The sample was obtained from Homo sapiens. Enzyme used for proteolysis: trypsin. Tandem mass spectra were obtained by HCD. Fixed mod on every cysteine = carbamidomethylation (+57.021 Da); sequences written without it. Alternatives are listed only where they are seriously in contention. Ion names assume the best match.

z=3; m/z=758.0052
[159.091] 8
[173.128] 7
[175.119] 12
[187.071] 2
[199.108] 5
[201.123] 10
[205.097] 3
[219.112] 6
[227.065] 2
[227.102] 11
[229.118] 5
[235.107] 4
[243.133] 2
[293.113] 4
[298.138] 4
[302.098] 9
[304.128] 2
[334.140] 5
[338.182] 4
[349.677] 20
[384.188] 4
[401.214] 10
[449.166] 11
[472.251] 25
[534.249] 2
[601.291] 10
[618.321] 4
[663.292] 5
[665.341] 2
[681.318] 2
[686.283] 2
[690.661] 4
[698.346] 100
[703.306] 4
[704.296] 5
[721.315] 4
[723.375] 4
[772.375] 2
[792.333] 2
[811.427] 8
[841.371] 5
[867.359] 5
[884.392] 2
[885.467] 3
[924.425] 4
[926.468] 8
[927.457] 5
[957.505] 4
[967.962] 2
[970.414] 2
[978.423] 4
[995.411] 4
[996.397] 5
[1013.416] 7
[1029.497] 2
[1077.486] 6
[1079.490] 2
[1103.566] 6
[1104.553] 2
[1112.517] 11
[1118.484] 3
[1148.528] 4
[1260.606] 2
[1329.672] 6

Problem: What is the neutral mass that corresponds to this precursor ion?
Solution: By the relation M = (m/z − 1.00728) × 3, M is 2270.994 Da.

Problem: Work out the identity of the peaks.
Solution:
175.119 → y_1 +R
401.214 → y_3 +PE
472.251 → y_4 +A
601.291 → y_5 +E
698.346 → y_6 +P
349.677 → y_6^2
811.427 → y_7 +I
926.468 → y_8 +D
1112.517 → y_10 +GE
721.315 → b_6
1013.416 → b_8 +YE
384.188 → y_3-NH3
681.318 → y_6-NH3
841.371 → y_14-NH3^2
703.306 → b_6-H2O
704.296 → b_6-NH3
867.359 → b_7-NH3
995.411 → b_8-H2O
996.397 → b_8-NH3
187.071 → int GE
199.108 → int PE-CO
201.123 → int DI-CO
205.097 → int FG
227.102 → int PE
229.118 → int DI
293.113 → int YE
298.138 → int PEA
302.098 → int EDG
334.140 → int EFG
449.166 → int FGED

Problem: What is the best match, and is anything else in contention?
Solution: (+43.01)-KEDGTFYEFGEDIPEAPER
Match probability: 0.99

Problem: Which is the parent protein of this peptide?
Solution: Asparagine--tRNA ligase, cytoplasmic (NARS1, O43776), residues 407 to 425.

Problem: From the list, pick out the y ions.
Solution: y1, y3, y4, y5, y6, y7, y8 and y10.

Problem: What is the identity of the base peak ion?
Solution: m/z 698.346 represents y_6, namely the last 6 residues (PEAPER), charge 1+.

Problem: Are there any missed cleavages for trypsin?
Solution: Yes, 1: after K1.